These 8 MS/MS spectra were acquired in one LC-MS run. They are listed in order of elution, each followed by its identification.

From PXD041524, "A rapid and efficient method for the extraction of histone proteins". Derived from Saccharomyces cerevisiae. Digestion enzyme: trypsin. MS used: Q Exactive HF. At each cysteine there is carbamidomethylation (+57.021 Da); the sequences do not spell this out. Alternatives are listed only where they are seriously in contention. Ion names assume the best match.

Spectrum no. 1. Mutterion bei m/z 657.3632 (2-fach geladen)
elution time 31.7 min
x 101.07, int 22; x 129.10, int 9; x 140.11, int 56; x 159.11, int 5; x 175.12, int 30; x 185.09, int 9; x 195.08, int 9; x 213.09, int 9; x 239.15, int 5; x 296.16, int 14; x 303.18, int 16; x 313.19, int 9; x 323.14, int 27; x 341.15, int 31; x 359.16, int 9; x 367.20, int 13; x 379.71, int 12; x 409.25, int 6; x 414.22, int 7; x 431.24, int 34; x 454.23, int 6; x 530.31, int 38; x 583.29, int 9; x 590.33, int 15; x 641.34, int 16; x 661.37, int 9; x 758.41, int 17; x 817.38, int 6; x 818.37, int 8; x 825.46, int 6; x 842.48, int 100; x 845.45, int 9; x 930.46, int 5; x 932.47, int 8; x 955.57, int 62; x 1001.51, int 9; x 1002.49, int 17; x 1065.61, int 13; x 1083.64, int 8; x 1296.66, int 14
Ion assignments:
m/z 175.12: y1 +R
m/z 303.18: y2 +Q
m/z 431.24: y3 +Q
m/z 530.31: y4 +V
m/z 842.48: y6 +K[Propionyl]Q
m/z 955.57: y7 +L
m/z 1083.64: y8 +Q
m/z 359.16: b3 +ETQ
m/z 641.34: y5-NH3
m/z 825.46: y6-NH3
m/z 213.09: b2-H2O
m/z 341.15: b3-H2O
m/z 454.23: b4-H2O
m/z 313.19: int. K[Propionyl]Q
m/z 101.07: imm(Q)
Assignment: ETQLK[Propionyl]QVQQR
Match probability: 0.90

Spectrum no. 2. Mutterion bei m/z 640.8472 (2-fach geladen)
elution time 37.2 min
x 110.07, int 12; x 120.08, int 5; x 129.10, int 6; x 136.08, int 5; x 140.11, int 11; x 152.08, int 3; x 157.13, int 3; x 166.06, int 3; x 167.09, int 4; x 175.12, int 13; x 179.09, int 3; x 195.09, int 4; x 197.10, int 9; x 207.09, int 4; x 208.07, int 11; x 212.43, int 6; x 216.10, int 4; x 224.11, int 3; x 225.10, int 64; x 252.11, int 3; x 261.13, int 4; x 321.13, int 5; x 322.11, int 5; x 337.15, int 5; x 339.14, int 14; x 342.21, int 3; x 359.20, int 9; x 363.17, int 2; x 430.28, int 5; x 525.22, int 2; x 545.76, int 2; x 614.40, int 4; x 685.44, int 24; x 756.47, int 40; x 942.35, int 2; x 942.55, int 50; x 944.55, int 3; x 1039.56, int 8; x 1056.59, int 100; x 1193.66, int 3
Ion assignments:
m/z 175.12: y1 +R
m/z 430.28: y3 +AK[Propionyl]
m/z 614.40: y4 +K[Propionyl]
m/z 685.44: y5 +A
m/z 756.47: y6 +A
m/z 942.55: y7 +W
m/z 1056.59: y8 +N
m/z 1193.66: y9 +H
m/z 225.10: b2 +SH
m/z 339.14: b3 +N
m/z 525.22: b4 +W
m/z 342.21: y2-NH3
m/z 1039.56: y8-NH3
m/z 207.09: b2-H2O
m/z 321.13: b3-H2O
m/z 322.11: b3-NH3
m/z 197.10: a2
m/z 224.11: int. HN-CO
m/z 252.11: int. HN
m/z 110.07: imm(H)
Assignment: SHNWAAK[Propionyl]AK[Propionyl]R
Match probability: 0.90

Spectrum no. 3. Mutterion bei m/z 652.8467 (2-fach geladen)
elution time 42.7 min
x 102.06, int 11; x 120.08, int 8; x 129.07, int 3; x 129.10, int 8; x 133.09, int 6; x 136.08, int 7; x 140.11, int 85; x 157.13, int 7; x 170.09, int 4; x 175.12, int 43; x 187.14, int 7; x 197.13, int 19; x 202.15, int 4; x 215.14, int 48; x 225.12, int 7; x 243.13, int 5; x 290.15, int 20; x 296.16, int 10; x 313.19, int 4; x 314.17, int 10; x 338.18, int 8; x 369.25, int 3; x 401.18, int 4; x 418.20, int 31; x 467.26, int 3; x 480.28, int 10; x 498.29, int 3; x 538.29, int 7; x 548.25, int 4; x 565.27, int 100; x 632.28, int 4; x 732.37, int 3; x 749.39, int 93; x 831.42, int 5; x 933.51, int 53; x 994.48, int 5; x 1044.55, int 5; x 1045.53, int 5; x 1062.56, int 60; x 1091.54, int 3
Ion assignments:
m/z 175.12: y1 +R
m/z 290.15: y2 +D
m/z 418.20: y3 +Q
m/z 565.27: y4 +F
m/z 749.39: y5 +K[Propionyl]
m/z 933.51: y6 +K[Propionyl]
m/z 467.26: y6 2+
m/z 1062.56: y7 +E
m/z 243.13: b2 +EL
m/z 401.18: y3-NH3
m/z 548.25: y4-NH3
m/z 732.37: y5-NH3
m/z 1044.55: y7-H2O
m/z 1045.53: y7-NH3
m/z 225.12: b2-H2O
m/z 538.29: b4-H2O
m/z 102.06: a1
m/z 215.14: a2
m/z 296.16: int. EK[Propionyl]-H2O
m/z 314.17: int. EK[Propionyl]
m/z 369.25: int. K[Propionyl]K[Propionyl]
m/z 120.08: imm(F)
Assignment: ELEK[Propionyl]K[Propionyl]FQDR
Match probability: 0.90

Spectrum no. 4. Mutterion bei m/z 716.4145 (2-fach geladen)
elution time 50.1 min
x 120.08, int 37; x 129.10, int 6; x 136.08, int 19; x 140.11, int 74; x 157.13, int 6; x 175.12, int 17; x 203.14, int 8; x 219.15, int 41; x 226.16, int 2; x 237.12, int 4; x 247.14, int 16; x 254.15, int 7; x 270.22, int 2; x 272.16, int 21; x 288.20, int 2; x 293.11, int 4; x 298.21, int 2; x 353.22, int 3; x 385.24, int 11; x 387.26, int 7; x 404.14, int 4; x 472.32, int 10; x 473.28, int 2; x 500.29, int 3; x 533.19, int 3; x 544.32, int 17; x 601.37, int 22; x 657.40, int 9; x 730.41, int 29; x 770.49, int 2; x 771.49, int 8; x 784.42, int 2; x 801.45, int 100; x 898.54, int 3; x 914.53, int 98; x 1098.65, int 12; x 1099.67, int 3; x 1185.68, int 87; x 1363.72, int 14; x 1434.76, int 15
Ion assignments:
m/z 175.12: y1 +R
m/z 288.20: y2 +I
m/z 472.32: y3 +K[Propionyl]
m/z 601.37: y4 +E
m/z 730.41: y5 +E
m/z 801.45: y6 +A
m/z 914.53: y7 +L
m/z 1098.65: y8 +K[Propionyl]
m/z 1185.68: y9 +S
m/z 247.14: b2 +FV
m/z 784.42: y6-NH3
m/z 500.29: b4-H2O
m/z 219.15: a2
m/z 254.15: int. SK[Propionyl]-H2O
m/z 270.22: int. K[Propionyl]L-CO
m/z 272.16: int. SK[Propionyl]
m/z 298.21: int. K[Propionyl]L
m/z 385.24: int. SK[Propionyl]L
m/z 120.08: imm(F)
Assignment: FVSK[Propionyl]LAEEK[Propionyl]IR
Match probability: 0.90

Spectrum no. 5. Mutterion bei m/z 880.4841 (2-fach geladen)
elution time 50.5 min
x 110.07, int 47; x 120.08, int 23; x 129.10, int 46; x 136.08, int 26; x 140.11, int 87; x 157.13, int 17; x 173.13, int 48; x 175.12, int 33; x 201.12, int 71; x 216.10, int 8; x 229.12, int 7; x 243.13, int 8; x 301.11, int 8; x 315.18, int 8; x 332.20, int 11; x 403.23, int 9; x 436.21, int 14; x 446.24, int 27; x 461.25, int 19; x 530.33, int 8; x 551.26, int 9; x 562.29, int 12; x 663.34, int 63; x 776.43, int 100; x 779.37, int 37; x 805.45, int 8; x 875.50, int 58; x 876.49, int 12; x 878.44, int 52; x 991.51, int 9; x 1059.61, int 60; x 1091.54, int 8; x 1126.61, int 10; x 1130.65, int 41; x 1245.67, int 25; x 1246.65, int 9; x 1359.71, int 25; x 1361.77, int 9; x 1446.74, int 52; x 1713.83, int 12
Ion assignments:
m/z 175.12: y1 +R
m/z 461.25: y4 +TAN
m/z 562.29: y5 +T
m/z 663.34: y6 +T
m/z 776.43: y7 +L
m/z 875.50: y8 +V
m/z 1059.61: y9 +K[Propionyl]
m/z 1130.65: y10 +A
m/z 1245.67: y11 +D
m/z 1359.71: y12 +N
m/z 1446.74: y13 +S
m/z 201.12: b2 +SI
m/z 173.13: a2
m/z 301.11: int. NDA
Assignment: SIISNDAK[Propionyl]VLTTTANR
Match probability: 0.90

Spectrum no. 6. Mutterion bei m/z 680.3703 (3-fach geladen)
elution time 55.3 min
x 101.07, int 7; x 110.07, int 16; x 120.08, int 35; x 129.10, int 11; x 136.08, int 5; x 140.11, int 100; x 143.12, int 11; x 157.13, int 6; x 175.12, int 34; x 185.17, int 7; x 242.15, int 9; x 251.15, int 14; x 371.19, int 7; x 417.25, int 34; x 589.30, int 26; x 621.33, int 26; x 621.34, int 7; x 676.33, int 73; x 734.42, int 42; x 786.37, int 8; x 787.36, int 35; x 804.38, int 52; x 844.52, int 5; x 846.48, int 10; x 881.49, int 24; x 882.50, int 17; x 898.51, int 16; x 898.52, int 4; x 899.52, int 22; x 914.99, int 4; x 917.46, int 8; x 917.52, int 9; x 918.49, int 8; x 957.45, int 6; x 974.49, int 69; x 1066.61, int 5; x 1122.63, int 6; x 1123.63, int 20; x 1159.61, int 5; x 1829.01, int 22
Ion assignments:
m/z 175.12: y1 +R
m/z 417.25: y3 +LE
m/z 589.30: y5 +GD
m/z 676.33: y6 +S
m/z 804.38: y7 +Q
m/z 917.46: y8 +L
m/z 974.49: y9 +G
m/z 251.15: b2 +LH
m/z 621.34: b5 +GEK[Propionyl]
m/z 734.42: b6 +L
m/z 881.49: b7 +F
m/z 1122.63: b9 +K[Propionyl]G
m/z 786.37: y7-H2O
m/z 787.36: y7-NH3
m/z 242.15: int. K[Propionyl]G
m/z 371.19: int. GEK[Propionyl]
m/z 101.07: imm(Q)
m/z 110.07: imm(H)
m/z 120.08: imm(F)
Assignment: LHGEK[Propionyl]LFK[Propionyl]GLQSGDLER
Match probability: 0.90

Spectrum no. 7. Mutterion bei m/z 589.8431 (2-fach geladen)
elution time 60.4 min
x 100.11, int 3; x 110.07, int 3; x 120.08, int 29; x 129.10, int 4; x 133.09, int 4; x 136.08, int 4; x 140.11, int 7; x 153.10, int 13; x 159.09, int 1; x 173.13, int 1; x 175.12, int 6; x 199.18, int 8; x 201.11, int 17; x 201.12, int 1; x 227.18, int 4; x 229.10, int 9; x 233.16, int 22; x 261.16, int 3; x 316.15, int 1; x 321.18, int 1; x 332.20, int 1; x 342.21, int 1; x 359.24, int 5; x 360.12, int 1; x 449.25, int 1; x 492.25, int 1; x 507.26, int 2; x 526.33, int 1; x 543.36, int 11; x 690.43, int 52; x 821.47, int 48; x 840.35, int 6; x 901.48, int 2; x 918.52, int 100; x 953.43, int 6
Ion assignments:
m/z 175.12: y1 +R
m/z 359.24: y2 +K[Propionyl]
m/z 543.36: y3 +K[Propionyl]
m/z 690.43: y4 +F
m/z 821.47: y5 +M
m/z 918.52: y6 +P
m/z 261.16: b2 +FL
m/z 342.21: y2-NH3
m/z 233.16: a2
m/z 201.11: int. PM-CO
m/z 229.10: int. PM
m/z 332.20: int. FK[Propionyl]
m/z 120.08: imm(F)
Assignment: FLPMFK[Propionyl]K[Propionyl]R
Match probability: 0.90

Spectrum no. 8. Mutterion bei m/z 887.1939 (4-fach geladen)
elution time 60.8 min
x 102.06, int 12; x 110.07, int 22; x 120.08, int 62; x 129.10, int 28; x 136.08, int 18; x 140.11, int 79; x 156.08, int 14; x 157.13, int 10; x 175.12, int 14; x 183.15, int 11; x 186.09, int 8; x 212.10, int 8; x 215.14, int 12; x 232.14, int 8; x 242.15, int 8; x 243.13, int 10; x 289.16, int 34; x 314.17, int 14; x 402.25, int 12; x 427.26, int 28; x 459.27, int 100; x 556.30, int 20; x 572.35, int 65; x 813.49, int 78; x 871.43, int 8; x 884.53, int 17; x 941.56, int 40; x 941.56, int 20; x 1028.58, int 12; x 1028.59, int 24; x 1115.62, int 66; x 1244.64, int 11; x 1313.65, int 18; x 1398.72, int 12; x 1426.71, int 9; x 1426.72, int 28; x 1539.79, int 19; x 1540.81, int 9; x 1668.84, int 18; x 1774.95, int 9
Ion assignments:
m/z 175.12: y1 +R
m/z 232.14: y2 +G
m/z 289.16: y3 +G
m/z 402.25: y4 +L
m/z 459.27: y5 +G
m/z 572.35: y6 +I
m/z 813.49: y8 +GK[Propionyl]
m/z 884.53: y9 +A
m/z 941.56: y10 +G
m/z 1028.59: y11 +S
m/z 1115.62: y12 +S
m/z 243.13: b2 +LE
m/z 427.26: b3 +K[Propionyl]
m/z 556.30: b4 +E
m/z 1313.65: b10
m/z 1426.72: b11 +L
m/z 1668.84: b13 +LE
m/z 215.14: a2
m/z 186.09: int. GQ
m/z 242.15: int. GK[Propionyl]
m/z 314.17: int. EK[Propionyl]
m/z 102.06: imm(E)
m/z 110.07: imm(H)
m/z 120.08: imm(F)
m/z 136.08: imm(Y)
Assignment: LEK[Propionyl]EIETYHNLLEGGQEDFESSGAGK[Propionyl]IGLGGR
Match probability: 0.90